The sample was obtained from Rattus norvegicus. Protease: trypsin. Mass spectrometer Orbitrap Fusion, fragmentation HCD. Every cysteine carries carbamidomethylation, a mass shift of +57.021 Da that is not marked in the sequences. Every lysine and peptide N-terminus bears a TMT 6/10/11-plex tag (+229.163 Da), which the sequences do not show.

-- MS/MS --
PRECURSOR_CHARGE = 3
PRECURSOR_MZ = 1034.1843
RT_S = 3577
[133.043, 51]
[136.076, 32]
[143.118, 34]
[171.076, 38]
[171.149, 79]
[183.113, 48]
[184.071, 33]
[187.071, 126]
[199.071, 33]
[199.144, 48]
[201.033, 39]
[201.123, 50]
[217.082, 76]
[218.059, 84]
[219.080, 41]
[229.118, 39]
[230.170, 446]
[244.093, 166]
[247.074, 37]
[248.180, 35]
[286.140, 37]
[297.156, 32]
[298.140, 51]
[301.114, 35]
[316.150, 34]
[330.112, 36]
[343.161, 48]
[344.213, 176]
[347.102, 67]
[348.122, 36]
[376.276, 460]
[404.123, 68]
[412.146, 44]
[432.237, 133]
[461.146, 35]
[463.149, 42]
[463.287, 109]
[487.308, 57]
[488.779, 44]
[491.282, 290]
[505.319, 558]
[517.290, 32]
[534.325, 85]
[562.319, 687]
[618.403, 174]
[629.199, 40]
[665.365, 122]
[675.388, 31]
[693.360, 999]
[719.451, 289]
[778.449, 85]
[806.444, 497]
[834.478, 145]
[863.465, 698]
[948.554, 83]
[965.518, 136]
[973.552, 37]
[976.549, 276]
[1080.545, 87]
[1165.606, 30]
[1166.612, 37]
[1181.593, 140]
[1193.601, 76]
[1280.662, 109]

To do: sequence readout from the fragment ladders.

A precursor at m/z 1034.1843 with charge 3+ means a neutral mass of 3099.531 Da.

Here is the y series, read from the C-terminus and starting from water plus a proton (19.018):
y1 376.276: +357.258 = K(+229.16)
y2 505.319: +129.043 = E
y3 618.403: +113.084 = L/I
y4 719.451: +101.048 = T
y5 834.478: +115.027 = D
y6 965.518: +131.040 = M
y7 1080.545: +115.027 = D
y8 1181.593: +101.048 = T
y9 1280.662: +99.069 = V
The gap from the last y ion to the whole peptide (MH+) is 1819.88, which corresponds to an open gap

The b ladder begins at 1.007 (a proton) and is read from the N-terminus:
b1 344.213: +343.206 = N with the terminal +229.16
b2 491.282: +147.069 = F
b3 562.319: +71.037 = A
b4 693.360: +131.041 = M
b5 806.444: +113.084 = L/I
b6 863.465: +57.021 = G
b7 976.549: +113.084 = L/I
b9 1193.601: +217.052 = a gap that may be C(+57.02) + G (this step gives no order)

Joining the ladders at b 1193.601 and y 1280.662: 627.28 = an open gap

Result: NFAMLGL[217.052 Da][627.28 Da]VTDMDTLEK, incomplete where a mass is shown. Leu and Ile weigh the same, so both are written L.

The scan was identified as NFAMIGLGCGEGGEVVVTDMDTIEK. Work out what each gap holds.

217.052 Da is GC(+57.02), whose residues add up to 217.052.
627.28 Da is GEGGEVV, whose residues add up to 627.286.
Peptide mass: 3099.533 Da (calculated).

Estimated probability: 0.99
What each peak is:
- 376.28: y1
- 505.32: y2
- 618.40: y3
- 719.45: y4
- 834.48: y5
- 965.52: y6
- 1080.55: y7
- 1181.59: y8
- 1280.66: y9
- 344.21: b1
- 491.28: b2
- 562.32: b3
- 693.36: b4
- 806.44: b5
- 863.47: b6
- 976.55: b7
- 1193.60: b9
- 487.31: y2-18
- 463.29: a2
- 534.33: a3
- 665.37: a4
- 778.45: a5
- 948.55: a7
- 1165.61: a9
- 171.15: int(VV-28)
- 183.11: int(VT-18)
- 187.07: int(GE)
- 199.07: int(TD-18)
- 199.14: int(VV)
- 201.12: int(VT)
- 217.08: int(TD)
- 218.06: int(GC)
- 219.08: int(DM-28)
- 229.12: int(EV)
- 244.09: int(GEG)
- 247.07: int(DM)
- 286.14: int(GEV)
- 298.14: int(VTD-18)
- 301.11: int(GEGG)
- 316.15: int(VTD)
- 330.11: int(TDM-18)
- 343.16: int(GGEV)
- 347.10: int(CGE)
- 348.12: int(TDM)
- 404.12: int(GCGE)
- 463.15: int(TDMD)
- 133.04: C(cam) immonium
- 230.17: intact tag
- 1166.61: a9 isotope